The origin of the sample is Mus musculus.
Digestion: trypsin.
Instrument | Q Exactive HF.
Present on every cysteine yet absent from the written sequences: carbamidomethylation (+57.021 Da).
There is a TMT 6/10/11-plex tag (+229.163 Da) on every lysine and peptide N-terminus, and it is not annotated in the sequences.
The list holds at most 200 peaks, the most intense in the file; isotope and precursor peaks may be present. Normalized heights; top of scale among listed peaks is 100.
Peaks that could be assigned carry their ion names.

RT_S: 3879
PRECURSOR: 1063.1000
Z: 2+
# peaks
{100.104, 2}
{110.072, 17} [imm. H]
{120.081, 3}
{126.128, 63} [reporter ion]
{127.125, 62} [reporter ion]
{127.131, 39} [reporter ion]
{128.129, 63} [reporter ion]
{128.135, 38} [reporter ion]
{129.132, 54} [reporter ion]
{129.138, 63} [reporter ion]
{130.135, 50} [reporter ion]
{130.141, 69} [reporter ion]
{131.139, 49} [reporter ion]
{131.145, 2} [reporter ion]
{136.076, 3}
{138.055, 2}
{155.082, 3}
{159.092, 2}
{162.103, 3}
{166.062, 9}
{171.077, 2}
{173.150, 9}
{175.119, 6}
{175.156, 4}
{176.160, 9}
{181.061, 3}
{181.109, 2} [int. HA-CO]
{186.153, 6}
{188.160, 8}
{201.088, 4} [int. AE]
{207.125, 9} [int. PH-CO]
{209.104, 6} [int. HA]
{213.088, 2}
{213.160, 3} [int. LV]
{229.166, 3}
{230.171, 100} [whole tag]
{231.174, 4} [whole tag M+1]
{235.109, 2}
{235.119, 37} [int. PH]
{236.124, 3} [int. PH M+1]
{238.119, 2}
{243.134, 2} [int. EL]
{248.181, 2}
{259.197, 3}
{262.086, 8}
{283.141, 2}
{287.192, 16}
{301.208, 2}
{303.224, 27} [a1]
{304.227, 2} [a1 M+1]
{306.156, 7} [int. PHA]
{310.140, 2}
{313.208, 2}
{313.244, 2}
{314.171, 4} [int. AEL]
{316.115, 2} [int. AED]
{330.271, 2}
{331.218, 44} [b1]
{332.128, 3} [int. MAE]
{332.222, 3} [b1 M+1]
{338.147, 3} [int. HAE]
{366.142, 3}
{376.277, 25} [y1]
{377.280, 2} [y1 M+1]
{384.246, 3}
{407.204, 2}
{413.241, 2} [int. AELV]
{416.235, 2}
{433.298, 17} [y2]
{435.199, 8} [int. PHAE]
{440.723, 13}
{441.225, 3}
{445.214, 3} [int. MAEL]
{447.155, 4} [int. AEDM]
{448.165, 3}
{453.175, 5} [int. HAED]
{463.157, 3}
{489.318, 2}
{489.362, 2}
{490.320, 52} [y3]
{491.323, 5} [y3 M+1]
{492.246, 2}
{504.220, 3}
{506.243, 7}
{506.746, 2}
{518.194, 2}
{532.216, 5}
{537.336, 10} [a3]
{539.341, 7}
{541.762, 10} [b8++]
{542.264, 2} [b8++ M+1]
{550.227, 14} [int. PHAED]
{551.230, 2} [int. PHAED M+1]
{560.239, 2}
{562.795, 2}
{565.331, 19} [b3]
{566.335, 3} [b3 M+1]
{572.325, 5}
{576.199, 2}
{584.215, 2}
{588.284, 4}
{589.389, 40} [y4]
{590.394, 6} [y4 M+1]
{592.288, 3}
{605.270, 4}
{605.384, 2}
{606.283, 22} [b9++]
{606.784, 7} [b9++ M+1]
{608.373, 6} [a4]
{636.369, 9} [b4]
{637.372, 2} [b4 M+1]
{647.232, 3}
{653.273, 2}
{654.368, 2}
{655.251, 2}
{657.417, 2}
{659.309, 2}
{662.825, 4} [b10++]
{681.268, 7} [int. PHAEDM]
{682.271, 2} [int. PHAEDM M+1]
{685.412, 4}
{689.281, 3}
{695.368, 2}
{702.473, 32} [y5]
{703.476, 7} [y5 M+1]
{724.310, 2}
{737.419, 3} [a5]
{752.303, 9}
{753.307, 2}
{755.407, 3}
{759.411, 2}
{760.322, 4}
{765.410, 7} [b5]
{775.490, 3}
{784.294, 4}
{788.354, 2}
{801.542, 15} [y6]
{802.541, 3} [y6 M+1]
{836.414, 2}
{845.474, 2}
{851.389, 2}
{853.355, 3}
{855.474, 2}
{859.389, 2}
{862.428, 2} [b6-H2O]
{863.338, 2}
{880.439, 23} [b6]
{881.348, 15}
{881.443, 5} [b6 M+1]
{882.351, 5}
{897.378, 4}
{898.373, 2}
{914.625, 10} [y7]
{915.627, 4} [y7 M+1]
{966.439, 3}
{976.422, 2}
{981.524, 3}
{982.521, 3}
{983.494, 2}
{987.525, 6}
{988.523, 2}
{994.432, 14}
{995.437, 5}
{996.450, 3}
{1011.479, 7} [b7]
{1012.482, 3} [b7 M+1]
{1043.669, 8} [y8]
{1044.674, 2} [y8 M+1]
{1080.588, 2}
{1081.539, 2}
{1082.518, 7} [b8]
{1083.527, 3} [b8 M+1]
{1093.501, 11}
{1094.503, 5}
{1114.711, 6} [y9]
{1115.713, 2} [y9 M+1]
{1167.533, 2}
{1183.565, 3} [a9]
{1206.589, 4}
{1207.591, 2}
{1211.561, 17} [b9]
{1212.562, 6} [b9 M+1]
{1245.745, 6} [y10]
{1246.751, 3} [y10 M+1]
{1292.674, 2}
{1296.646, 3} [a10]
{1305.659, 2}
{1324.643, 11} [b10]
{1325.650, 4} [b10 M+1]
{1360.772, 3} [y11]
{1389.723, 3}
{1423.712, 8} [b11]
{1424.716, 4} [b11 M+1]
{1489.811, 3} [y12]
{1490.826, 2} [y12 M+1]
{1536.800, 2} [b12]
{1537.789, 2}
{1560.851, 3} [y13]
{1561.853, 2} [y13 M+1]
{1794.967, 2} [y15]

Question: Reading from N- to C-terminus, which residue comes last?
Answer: K (lysine).

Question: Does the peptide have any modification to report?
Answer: Modifications to report: none.

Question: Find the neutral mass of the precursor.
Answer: The calculation (m/z − 1.00728) × 2 returns 2124.185 Da.

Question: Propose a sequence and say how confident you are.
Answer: TPHAEDMAELVIVGGK (90%)

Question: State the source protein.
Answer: Cadherin-13 (Cdh13, Q9WTR5), residues 100 to 115; it is shared, with other genes numbering 2.

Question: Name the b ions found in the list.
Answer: b1, b3, b4, b5, b6, b7, b8, b9, b10, b11 and b12.

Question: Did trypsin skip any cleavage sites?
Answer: No missed sites.